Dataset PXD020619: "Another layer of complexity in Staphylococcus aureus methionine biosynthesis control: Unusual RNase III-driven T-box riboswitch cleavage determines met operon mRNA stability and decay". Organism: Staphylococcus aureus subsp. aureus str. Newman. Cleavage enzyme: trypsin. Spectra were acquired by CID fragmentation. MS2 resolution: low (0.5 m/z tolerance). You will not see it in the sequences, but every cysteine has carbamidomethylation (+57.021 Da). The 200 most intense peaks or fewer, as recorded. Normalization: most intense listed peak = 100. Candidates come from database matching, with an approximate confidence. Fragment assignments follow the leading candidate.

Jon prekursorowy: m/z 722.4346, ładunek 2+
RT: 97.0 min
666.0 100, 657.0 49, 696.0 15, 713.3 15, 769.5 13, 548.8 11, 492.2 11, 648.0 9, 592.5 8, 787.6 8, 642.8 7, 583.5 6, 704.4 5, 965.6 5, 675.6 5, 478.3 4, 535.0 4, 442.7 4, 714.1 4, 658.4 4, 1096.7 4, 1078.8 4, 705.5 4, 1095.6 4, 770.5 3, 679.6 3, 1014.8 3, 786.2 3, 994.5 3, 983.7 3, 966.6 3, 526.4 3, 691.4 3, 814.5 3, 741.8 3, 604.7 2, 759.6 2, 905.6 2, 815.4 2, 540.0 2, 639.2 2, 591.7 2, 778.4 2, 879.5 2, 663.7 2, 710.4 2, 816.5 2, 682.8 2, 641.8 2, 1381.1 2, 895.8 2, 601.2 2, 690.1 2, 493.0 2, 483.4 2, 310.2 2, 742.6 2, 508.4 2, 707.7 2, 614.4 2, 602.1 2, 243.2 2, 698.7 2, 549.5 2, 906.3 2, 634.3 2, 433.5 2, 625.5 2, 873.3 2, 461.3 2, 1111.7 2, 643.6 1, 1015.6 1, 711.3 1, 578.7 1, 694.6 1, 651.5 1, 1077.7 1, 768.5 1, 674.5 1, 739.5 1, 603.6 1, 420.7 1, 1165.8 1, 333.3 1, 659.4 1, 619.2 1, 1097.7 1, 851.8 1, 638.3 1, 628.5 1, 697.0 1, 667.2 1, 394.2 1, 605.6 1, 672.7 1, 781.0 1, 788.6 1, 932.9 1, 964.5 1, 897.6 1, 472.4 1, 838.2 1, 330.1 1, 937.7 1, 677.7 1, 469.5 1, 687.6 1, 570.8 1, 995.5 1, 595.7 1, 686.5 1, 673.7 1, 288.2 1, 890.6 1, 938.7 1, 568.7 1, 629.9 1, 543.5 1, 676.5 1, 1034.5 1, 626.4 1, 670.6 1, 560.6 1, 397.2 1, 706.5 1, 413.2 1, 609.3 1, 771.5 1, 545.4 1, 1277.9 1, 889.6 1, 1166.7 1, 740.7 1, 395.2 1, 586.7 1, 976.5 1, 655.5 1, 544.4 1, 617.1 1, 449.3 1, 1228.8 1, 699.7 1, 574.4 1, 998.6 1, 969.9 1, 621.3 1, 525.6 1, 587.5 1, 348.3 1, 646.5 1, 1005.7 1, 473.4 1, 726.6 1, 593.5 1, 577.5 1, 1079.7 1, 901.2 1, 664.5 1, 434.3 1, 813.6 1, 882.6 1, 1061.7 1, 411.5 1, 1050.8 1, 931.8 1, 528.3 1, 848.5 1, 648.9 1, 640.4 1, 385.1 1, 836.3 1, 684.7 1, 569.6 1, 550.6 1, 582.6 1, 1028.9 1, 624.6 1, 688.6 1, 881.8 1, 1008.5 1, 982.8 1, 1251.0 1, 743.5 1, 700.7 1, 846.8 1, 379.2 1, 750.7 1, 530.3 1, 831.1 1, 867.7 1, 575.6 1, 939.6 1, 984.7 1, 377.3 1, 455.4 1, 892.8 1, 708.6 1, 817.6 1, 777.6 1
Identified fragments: 657.0 [b11^2+ or y6], 713.3 [prec-H2O^2+], 769.5 [b6-H2O], 548.8 [b9^2+], 492.2 [b8^2+], 648.0 [b11-H2O^2+], 592.5 [b10^2+], 787.6 [b6], 965.6 [b8-H2O], 1096.7 [b9], 1078.8 [b9-H2O], 983.7 [b8], 759.6 [a6], 1097.7 [b9 iso1], 788.6 [b6 iso1], 1079.7 [b9-H2O iso1], 984.7 [b8 iso1]
Shortlist:
  R[+10.0083]R[+10.0083]PMIIPVISEI 99%
Formula: C52[13C]12H114N10[15N]8O16S
Monoisotopic mass: 1442.8546 Da
Precursor error: +0.0 ppm
Matched intensity: 28%
From protein: Ribonuclease J 2 (rnj2, Q99UJ7)
Protein's organism: Staphylococcus aureus
Precursor neutral mass: 1442.855 Da
Order not shown by the fragments: R1-I6, P7-V8, E11-I12